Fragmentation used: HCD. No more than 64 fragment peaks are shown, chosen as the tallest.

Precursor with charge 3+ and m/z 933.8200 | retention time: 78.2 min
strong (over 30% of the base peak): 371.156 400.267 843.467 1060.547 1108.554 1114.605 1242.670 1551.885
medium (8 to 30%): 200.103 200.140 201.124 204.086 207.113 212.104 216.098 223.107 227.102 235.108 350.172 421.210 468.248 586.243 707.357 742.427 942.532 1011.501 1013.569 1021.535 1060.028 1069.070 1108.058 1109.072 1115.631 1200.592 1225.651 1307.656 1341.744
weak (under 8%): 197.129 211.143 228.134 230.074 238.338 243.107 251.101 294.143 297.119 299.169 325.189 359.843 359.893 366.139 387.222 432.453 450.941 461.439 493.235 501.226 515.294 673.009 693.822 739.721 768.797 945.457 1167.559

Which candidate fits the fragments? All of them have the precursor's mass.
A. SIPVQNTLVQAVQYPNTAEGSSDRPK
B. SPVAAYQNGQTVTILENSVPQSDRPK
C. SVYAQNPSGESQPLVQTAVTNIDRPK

C = SVYAQNPSGESQPLVQTAVTNIDRPK. The number of matched b and y ions is 3 for A, 2 for B and 14 for C.

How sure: strong, 90%
Assigned peaks: 1551.885 is y14 | 1242.670 is y11 | 400.267 is y3 | 843.467 is y7 | 371.156 is PSGE internal | 1114.605 is y10 | 1060.547 is y20-NH3++ | 350.172 is b3 | 942.532 is y8 | 1013.569 is y9 | 586.243 is PSGESQ internal | 235.108 is YA internal | 1341.744 is y12 | 1069.070 is y20++ | 1225.651 is y23++ | 742.427 is y6 | 207.113 is YA-CO internal | 200.103 is AQ internal | 216.098 is SQ internal | 421.210 is b4 | 200.140 is VQ-CO internal | 201.124 is VT internal | 212.104 is NP internal | 243.107 is QN internal | 515.294 is y4 | 228.134 is VQ internal | 211.143 is PL internal